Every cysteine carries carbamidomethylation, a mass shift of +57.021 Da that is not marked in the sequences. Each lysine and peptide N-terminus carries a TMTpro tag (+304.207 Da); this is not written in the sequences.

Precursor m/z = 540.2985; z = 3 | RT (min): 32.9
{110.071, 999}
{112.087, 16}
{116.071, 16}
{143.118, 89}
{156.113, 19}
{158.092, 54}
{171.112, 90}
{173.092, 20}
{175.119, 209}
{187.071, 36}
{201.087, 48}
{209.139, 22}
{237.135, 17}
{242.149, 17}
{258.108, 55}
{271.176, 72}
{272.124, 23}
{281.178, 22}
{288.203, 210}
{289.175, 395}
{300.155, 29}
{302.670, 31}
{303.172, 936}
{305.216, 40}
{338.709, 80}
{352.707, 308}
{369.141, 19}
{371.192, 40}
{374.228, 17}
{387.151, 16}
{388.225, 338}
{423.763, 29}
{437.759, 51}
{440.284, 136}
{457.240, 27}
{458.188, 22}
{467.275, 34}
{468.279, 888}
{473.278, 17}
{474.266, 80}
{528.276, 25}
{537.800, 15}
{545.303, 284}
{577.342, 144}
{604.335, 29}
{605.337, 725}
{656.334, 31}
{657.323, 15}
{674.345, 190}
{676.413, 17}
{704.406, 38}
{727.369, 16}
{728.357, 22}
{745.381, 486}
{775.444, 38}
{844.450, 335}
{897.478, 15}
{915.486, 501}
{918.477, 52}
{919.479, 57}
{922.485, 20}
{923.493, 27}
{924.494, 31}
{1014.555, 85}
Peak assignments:
  110.071 H immonium
  112.087 R-17 immonium
  143.118 internal-VA-28
  158.092 y1-17
  171.112 internal-VA
  173.092 internal-AE-28
  175.119 y1
  187.071 internal-GE
  201.087 internal-AE
  209.139 internal-HV-28
  237.135 internal-HV
  242.149 internal-AVA
  258.108 internal-EAG
  271.176 y2-17
  272.124 internal-AEA
  288.203 y2
  300.155 internal-VAE
  303.172 b2^2
  305.216 whole tag
  352.707 b3^2
  371.192 internal-AVAE
  387.151 internal-EAGE
  388.225 b4^2
  437.759 b5^2
  440.284 a1
  457.240 y4-17
  468.279 b1
  473.278 b6^2
  474.266 y4
  528.276 y5-17
  537.800 b7^2
  545.303 y5
  577.342 a2
  605.337 b2
  656.334 y6-18
  657.323 y6-17
  674.345 y6
  676.413 a3
  704.406 b3
  727.369 y7-18
  728.357 y7-17
  745.381 y7
  775.444 b4
  844.450 y8
  897.478 y9-18
  915.486 y9
  1014.555 y10
Candidate: YHVAVAEAGELR, 0.99
Chemical formula: C66[13C]7H116N18[15N]2O21
Monoisotopic mass: 1617.8799 Da
Share of listed intensity explained: 90%
Cleavages seen: 10 of 11
Order taken from the database: G9-E10

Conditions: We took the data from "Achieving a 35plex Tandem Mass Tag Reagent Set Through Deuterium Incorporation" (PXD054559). This one is from Homo sapiens. Digestion: trypsin. Fragmentation was carried out by HCD.